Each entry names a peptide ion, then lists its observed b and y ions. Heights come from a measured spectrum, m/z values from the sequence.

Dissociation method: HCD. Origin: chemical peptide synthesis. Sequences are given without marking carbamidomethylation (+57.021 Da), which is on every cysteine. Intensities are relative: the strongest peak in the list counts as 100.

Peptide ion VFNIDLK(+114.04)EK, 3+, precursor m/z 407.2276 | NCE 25
147.113	16	y1
247.144	32	b2
276.155	28	y2
316.192	3	y4^2+
361.187	32	b3
430.248	10	y6^2+
474.271	11	b4
487.269	7	y7^2+
518.293	100	y3
560.803	13	y8^2+
589.298	18	b5
631.377	50	y4
746.404	89	y5
859.488	37	y6
973.531	9	y7

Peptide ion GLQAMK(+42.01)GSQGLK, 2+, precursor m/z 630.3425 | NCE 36
147.113	32	y1
171.113	40	b2
260.197	12	y2
299.171	45	b3
317.218	26	y3
370.208	17	b4
445.277	11	y4
445.742	4	y8^2+
532.309	21	y5
589.330	100	y6
759.436	66	y7
890.476	54	y8
961.514	65	y9
1089.572	4	y10

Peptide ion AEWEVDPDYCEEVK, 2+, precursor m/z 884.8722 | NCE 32
147.113	5	y1
201.087	16	b2
246.181	5	y2
375.224	4	y3
387.166	24	b3
504.266	8	y4
516.209	28	b4
520.224	5	y8^2+
615.277	5	b5
664.297	14	y5
730.304	1	b6
827.357	20	b7
942.384	6	b8
1039.440	100	y8
1154.467	41	y9
1253.535	23	y10
1382.578	10	y11
1568.657	2	y12

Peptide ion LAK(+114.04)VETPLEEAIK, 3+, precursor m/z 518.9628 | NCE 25
147.113	4	y1
185.128	10	b2
260.197	1	y2
328.192	4	b5^2+
331.234	2	y3
378.716	14	b6^2+
400.232	100	y7^2+
427.266	6	b3
450.755	10	y8^2+
460.277	5	y4
526.335	5	b4
589.319	22	y5
648.346	1	b11^2+
655.377	15	b5
685.880	21	y11^2+
702.403	17	y6
721.398	10	y12^2+
756.425	25	b6
799.456	59	y7
900.504	6	y8
1029.546	3	y9
1128.615	1	y10

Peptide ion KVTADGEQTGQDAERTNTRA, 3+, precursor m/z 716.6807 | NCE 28
228.171	11	b2
329.218	3	b3
359.701	3	y6^2+
400.255	4	b4
459.741	8	y8^2+
515.282	9	b5
609.795	2	y11^2+
660.319	5	y12^2+
701.346	2	b7
724.348	8	y13^2+
788.869	3	y14^2+
817.380	39	y15^2+
874.893	21	y16^2+
910.412	19	y17^2+
918.475	2	y8
951.943	2	b18^2+
960.936	100	y18^2+
1010.470	33	y19^2+
1230.560	2	b12

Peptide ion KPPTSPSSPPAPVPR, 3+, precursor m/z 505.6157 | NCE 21
226.155	1	b2
234.650	6	y4^2+
318.695	3	y6^2+
367.221	100	y7^2+
391.706	3	b8^2+
410.737	5	y8^2+
440.232	10	b9^2+
468.293	22	y4
488.759	5	b10^2+
502.780	1	y10^2+
511.287	2	b5
524.277	8	b11^2+
539.330	4	y5
636.383	34	y6
695.372	5	b7
733.436	6	y7
782.404	43	b8
1047.547	2	b11